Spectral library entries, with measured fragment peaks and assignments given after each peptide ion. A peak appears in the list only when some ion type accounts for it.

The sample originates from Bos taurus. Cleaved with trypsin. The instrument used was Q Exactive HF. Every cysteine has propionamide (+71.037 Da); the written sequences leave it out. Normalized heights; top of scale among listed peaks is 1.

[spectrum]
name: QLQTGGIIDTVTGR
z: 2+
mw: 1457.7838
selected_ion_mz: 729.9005
Product m/z,Intensity,Ion
101.071,0.809,a1
175.120,0.569,y1
214.154,0.592,a2
224.140,0.503,b2-H2O
225.123,0.490,b2-NH3
228.134,0.571,internal-GGI
242.150,0.784,b2
353.181,0.521,b3-NH3
533.306,0.421,y5
568.264,0.369,b6-NH3
648.326,0.563,y6
720.888,1.000,prec-H2O++
761.415,0.637,y7
931.522,0.496,y9
988.540,0.780,y10
1089.583,0.982,y11
1217.649,0.698,y12
Chance of being right: 99%

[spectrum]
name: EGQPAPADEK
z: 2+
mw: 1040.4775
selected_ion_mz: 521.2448
Product m/z,Intensity,Ion
84.045,0.257,imm E-H2O
84.081,0.078,imm K-NH3
101.071,0.854,imm Q
102.055,0.096,a1
129.103,0.224,y1-H2O
130.086,0.063,y1-NH3
141.102,0.051,internal-PA-CO
147.112,0.215,y1
169.060,0.281,b2-H2O
169.097,0.134,internal-PA
186.087,0.425,internal-GQ
187.070,0.056,b2
258.143,0.107,y2-H2O
276.154,0.089,y2
284.125,0.123,internal-PAD
287.137,0.058,a3
297.119,0.543,b3-H2O
315.130,0.148,b3
364.184,0.147,y7++
394.170,0.118,b4-H2O
413.166,0.115,internal-PADE
452.211,0.145,internal-PAPAD
541.260,0.079,y5-H2O
559.271,1.000,y5
630.305,0.136,y6
727.360,0.924,y7
Chance of being right: 99%